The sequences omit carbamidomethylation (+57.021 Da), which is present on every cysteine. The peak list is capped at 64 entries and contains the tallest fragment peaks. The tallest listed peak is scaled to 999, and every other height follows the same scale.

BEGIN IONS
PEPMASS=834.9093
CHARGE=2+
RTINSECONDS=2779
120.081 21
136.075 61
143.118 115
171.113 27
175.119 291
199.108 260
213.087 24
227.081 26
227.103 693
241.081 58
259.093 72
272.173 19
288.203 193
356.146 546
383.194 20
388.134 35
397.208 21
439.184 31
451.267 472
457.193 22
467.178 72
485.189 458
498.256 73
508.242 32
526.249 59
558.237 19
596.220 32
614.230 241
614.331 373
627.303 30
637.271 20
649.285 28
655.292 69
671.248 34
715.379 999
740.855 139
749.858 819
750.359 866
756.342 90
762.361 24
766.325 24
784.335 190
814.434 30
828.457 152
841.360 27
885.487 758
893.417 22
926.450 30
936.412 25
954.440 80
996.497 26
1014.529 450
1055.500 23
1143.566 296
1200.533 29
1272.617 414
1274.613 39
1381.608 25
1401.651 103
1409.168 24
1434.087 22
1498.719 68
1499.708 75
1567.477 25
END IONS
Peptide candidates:
1) GLPEEEEGITYYIR	firm, 99%
Elemental formula: C75H113N17O26
Calculated monoisotopic mass: 1667.8043 Da
Mass error: -0.1 ppm
Protein's organism: Homo sapiens
Precursor neutral mass: 1667.804 Da
Fragment annotation:
mz,ion
175.119,y1
288.203,y2
451.267,y3
614.331,y4
715.379,y5
828.457,y6
885.487,y7
1014.529,y8
1143.566,y9
1272.617,y10
1401.651,y11
1498.719,y12
749.858,y12++
171.113,b2
397.208,b4
526.249,b5
655.292,b6
784.335,b7
841.360,b8
954.440,b9
1055.500,b10
1381.608,b12
740.855,y12-H2O++
508.242,b5-H2O
766.325,b7-H2O
1200.533,b11-H2O
143.118,a2
498.256,a5
627.303,a6
756.342,a7
926.450,a9
199.108,int PE-CO
227.103,int PE
241.081,int EE-H2O
259.093,int EE
356.146,int PEE
388.134,int EEE
485.189,int PEEE
614.230,int PEEEE
136.075,Imm-Y
750.359,y12++ M+1

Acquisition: The sample was prepared from Homo sapiens. Fragmentation by HCD.